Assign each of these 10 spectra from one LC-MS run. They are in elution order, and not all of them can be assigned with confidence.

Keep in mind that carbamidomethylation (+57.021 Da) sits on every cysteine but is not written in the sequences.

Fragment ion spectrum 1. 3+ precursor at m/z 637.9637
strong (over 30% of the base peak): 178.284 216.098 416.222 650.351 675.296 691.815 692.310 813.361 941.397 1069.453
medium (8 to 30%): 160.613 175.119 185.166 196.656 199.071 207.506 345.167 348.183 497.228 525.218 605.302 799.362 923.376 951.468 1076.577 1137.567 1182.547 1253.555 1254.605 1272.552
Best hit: TNAGSVEAIQEHPN[+0.9840]DSNK
Certainty: likely
Could also be: TNAGSVEAIQEHPNDSN[+0.9840]K [unlikely]
The peaks do not settle the modification site.
Peaks accounted for, taking the likeliest candidate:
199.071: b2-NH3
216.098: b2
348.183: y3
675.296: y6
691.815: y12^2+
813.361: y15^2+
923.376: y8-H2O
941.397: y8
1069.453: y9
1182.547: y10
1253.555: y11

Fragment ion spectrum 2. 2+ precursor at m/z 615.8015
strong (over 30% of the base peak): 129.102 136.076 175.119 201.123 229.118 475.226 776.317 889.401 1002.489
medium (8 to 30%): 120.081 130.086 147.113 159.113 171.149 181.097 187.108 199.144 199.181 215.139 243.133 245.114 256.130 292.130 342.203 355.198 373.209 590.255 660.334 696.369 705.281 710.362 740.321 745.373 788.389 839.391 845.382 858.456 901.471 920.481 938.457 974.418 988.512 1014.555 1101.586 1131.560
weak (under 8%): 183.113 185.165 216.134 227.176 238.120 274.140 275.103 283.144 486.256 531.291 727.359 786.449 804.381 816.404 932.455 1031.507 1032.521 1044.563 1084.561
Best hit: VEIIAN[+0.9840]DQGN[+0.9840]R
Certainty: probable
Could also be: -
Order taken from the database: V1-E2, Q8-N10
Peaks accounted for:
175.119: y1
199.181: int. II-CO
201.123: a2
215.139: int. EI-CO
227.176: int. II
229.118: b2
243.133: int. EI
342.203: b3
475.226: y4
590.255: y5
705.281: y6
776.317: y7
889.401: y8
1002.489: y9

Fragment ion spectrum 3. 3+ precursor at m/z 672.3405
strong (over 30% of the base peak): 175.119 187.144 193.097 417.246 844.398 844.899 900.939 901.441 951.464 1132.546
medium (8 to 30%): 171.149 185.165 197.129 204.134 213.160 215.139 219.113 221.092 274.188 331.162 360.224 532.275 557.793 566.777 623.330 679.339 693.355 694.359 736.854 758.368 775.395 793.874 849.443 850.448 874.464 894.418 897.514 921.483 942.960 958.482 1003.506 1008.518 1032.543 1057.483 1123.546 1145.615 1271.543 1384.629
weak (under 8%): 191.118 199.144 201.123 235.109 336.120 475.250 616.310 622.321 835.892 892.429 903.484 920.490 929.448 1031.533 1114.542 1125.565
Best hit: ITITNDQN[+0.9840]RLSPEDIER
Certainty: probable
Could also be: -
Order taken from the database: Q7-N8, L10-S11, I15-E16
Peaks accounted for:
175.119: y1
187.144: a2
197.129: b2-H2O
201.123: int. LS
215.139: b2
331.162: y5^2+
417.246: y3
532.275: y4
557.793: y9^2+
679.339: y11^2+
736.854: y12^2+
758.368: y6
793.874: y13^2+
835.892: y14-NH3^2+
844.398: y14^2+
844.899: y14^2+ 13C
892.429: y15-NH3^2+
900.939: y15^2+
901.441: y15^2+ 13C
951.464: y16^2+
958.482: y8

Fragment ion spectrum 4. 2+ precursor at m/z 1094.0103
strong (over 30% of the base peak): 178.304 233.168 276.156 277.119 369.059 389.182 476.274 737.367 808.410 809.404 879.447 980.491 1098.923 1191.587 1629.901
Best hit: VALDFEQEM[+15.9949]QTAASSSSIEK
Certainty: possible
Could also be: VALDFEQEM[+15.9949]QTAASSSSLEK [possible]
These differ only by I and L, which have the same mass.
Peaks accounted for, taking the likeliest candidate:
276.156: y2
277.119: int. FE
476.274: y4
737.367: y7
808.410: y8
879.447: y9
980.491: y10
1191.587: y12-CH4SO

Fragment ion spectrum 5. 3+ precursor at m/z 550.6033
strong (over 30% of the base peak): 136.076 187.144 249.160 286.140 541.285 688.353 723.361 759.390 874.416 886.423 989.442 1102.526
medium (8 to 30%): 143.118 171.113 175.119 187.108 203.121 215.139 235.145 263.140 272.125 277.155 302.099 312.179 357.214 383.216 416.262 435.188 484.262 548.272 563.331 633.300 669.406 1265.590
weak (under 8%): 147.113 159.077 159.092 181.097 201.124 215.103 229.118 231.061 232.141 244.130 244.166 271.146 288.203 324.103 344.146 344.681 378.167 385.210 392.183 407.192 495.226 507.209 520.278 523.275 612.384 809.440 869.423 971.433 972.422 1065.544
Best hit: LGDIYVN[+0.9840]DAFGTAHR
Certainty: confident
Could also be: -
Order taken from the database: L1-G2, I4-V6
Peaks accounted for:
136.076: imm(Y)
143.118: a2
159.077: int. GT
171.113: b2
175.119: y1
187.108: int. VN[+0.9840]-CO
201.124: int. DI-CO
215.103: int. VN[+0.9840]
229.118: int. DI
231.061: int. N[+0.9840]D
235.145: int. YV-CO
249.160: int. IY-CO
263.140: int. YV
271.146: y5^2+
277.155: int. IY
286.140: b3
302.099: int. N[+0.9840]DA
312.179: y2
344.681: y6^2+
378.167: int. YVN[+0.9840]
383.216: y3
392.183: int. DIY
484.262: y4
495.226: y9^2+
523.275: y5-H2O
541.285: y5
688.353: y6
759.390: y7
874.416: y8
971.433: y9-H2O
972.422: y9-NH3
989.442: y9

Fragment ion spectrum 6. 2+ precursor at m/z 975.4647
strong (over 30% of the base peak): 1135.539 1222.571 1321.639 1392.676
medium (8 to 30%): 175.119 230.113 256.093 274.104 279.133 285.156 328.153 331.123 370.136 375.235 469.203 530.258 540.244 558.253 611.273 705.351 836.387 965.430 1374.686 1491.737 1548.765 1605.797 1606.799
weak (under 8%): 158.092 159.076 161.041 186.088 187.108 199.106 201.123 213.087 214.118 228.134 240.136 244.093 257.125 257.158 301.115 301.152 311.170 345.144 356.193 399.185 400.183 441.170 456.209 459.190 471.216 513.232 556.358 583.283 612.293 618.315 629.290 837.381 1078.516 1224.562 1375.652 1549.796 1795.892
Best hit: ASN[+0.9840]AGGVAVSGLEMSQN[+0.9840]SLR
Certainty: probable
Could also be: -
Order taken from the database: A1-S2, Q16-N17, S18-L19
Peaks accounted for:
158.092: y1-NH3
159.076: b2
175.119: y1
186.088: int. AGG
187.108: int. VS
201.123: int. SL
214.118: int. GGV
228.134: int. GVA
244.093: int. QN[+0.9840]
256.093: b3-H2O
274.104: b3
285.156: int. AGGV
301.115: int. N[+0.9840]AGG
331.123: int. SQN[+0.9840]
345.144: b4
375.235: y3
441.170: b6-H2O
459.190: b6
530.258: a7
540.244: b7-H2O
558.253: b7
611.273: b8-H2O
618.315: y5
629.290: b8
705.351: y6
836.387: y7
965.430: y8
1078.516: y9
1135.539: y10
1222.571: y11
1321.639: y12
1374.686: y13-H2O
1375.652: y13-NH3
1392.676: y13
1491.737: y14
1548.765: y15
1605.797: y16
1606.799: y16 13C

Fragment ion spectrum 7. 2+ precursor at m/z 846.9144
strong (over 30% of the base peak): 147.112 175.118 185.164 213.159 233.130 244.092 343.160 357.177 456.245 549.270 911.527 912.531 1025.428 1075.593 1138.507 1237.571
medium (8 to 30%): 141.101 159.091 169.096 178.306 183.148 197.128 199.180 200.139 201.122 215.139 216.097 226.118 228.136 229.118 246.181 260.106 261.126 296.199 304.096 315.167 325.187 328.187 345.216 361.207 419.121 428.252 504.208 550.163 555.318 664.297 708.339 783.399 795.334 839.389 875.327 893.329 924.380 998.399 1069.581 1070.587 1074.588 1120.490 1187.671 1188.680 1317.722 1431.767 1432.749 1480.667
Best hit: VIN[+0.9840]QVLTEMDGMN[+0.9840]VK
Certainty: confident
Could also be: -
Order taken from the database: V1-I2, G11-M12
Peaks accounted for:
147.112: y1
185.164: a2
213.159: b2
246.181: y2
304.096: int. MDG
328.187: b3
343.160: int. N[+0.9840]QV
357.177: int. IN[+0.9840]Q
361.207: y3
419.121: int. DGMN[+0.9840]
428.252: a4
456.245: b4
504.208: y9-H2O^2+
549.270: y5
555.318: b5
664.297: y6
795.334: y7
924.380: y8
1025.428: y9
1120.490: y10-H2O
1138.507: y10
1237.571: y11
1480.667: y13

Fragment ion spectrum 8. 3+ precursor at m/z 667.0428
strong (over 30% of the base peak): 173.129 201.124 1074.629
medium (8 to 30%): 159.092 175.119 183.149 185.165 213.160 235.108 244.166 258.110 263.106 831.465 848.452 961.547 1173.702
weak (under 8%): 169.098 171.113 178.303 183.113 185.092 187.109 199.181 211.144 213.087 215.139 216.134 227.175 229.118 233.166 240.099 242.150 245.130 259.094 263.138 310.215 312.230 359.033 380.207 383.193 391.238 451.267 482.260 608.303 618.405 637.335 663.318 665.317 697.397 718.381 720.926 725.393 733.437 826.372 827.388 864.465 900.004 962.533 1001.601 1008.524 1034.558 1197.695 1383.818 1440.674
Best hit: TVSGVN[+0.9840]GPLVILDN[+0.9840]VKFPK
Certainty: probable
Could also be: -
Order taken from the database: T1-V2, S3-N6, P8-L9, V15-K16, P18-K19
Peaks accounted for:
169.098: int. VS-H2O
173.129: a2
183.113: b2-H2O
183.149: int. PL-CO
185.165: int. LV-CO
187.109: int. VS
199.181: int. IL-CO
201.124: b2
211.144: int. PL
213.160: int. LV
227.175: int. IL
229.118: int. LD
244.166: y2
245.130: int. FP
310.215: int. PLV
383.193: int. N[+0.9840]GPL
391.238: y3
618.405: y5
720.926: y13^2+
733.437: y6
848.452: y7
900.004: y17^2+
961.547: y8
1074.629: y9
1173.702: y10
1383.818: y12

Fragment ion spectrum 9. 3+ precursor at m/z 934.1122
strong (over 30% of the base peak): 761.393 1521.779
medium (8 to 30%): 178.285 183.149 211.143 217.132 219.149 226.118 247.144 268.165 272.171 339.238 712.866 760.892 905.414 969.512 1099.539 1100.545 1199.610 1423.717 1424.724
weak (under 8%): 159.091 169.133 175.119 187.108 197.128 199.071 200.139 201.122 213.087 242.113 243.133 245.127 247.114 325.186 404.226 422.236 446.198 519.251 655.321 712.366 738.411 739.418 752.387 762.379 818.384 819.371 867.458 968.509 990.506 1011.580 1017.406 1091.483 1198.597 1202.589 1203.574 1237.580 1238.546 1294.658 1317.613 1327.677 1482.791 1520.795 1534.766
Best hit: SGPFGQLFRPDN[+0.9840]FVFGQSGAGNN[+0.9840]WAK
Certainty: possible
Could also be: SGPFGQLFRPDNFVFGQ[+0.9840]SGAGNN[+0.9840]WAK [unlikely]; SGPFGQLFRPDNFVFGQSGAGN[+0.9840]N[+0.9840]WAK [unlikely]; SGPFGQLFRPDN[+0.9840]FVFGQSGAGN[+0.9840]NWAK [unlikely]
The peaks do not settle the modification site.
Peaks accounted for, taking the likeliest candidate:
159.091: imm(W)
200.139: y2-H2O
201.122: y2-NH3
242.113: b3
404.226: y3
446.198: b5
519.251: y4
818.384: y8
905.414: y9
990.506: b9
1202.589: b11
1237.580: y12
1317.613: b12

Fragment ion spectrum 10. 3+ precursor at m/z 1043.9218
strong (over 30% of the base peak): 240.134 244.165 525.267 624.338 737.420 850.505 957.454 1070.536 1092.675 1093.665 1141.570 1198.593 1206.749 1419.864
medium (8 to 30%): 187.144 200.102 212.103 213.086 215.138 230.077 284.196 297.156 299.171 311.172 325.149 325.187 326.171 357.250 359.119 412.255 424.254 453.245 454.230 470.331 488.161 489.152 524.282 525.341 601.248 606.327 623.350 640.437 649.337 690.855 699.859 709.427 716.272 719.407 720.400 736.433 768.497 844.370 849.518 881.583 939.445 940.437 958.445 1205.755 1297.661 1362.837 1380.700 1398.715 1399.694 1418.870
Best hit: NDEELN[+0.9840]KLLAGVTIAQGGVLPN[+0.9840]IQAVLLPK
Certainty: confident
Could also be: -
Order taken from the database: N1-D2, I14-Q16, G18-V19, P21-N22, A25-V26, P29-K30
Peaks accounted for:
187.144: int. TI-CO
200.102: int. AQ
213.086: int. PN[+0.9840]
215.138: int. TI
230.077: b2
244.165: y2
284.196: int. AVL
299.171: int. QAV
326.171: int. LPN[+0.9840]
357.250: y3
359.119: b3
412.255: int. IQAV
454.230: int. PN[+0.9840]IQ
470.331: y4
488.161: b4
525.267: int. PN[+0.9840]IQA
601.248: b5
624.338: int. PN[+0.9840]IQAV
640.437: y6
649.337: b12^2+
690.855: b13-H2O^2+
699.859: b13^2+
716.272: b6
768.497: y7
844.370: b7
881.583: y8
939.445: b8-H2O
940.437: b8-NH3
957.454: b8
1070.536: b9
1093.665: y10
1141.570: b10
1198.593: b11
1206.749: y11
1297.661: b12
1362.837: y13
1380.700: b13-H2O
1398.715: b13
1419.864: y14

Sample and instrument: Metaproteomic survey of the coral holobiont in nine reef-building coral species sampled as apparently healthy colonies or colonies with Stony Coral Tissue Loss Disease (SCTLD), to find molecular traits of disease progression shared across species. The runs here cover six species. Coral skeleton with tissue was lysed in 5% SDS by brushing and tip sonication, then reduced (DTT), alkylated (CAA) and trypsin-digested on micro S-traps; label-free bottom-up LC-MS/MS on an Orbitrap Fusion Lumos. Sample conditions: organism: Dichocoenia stokesii; material: coral nubbin (tissue with skeleton). Digestion enzyme: trypsin. Spectrometer: Orbitrap Fusion Lumos.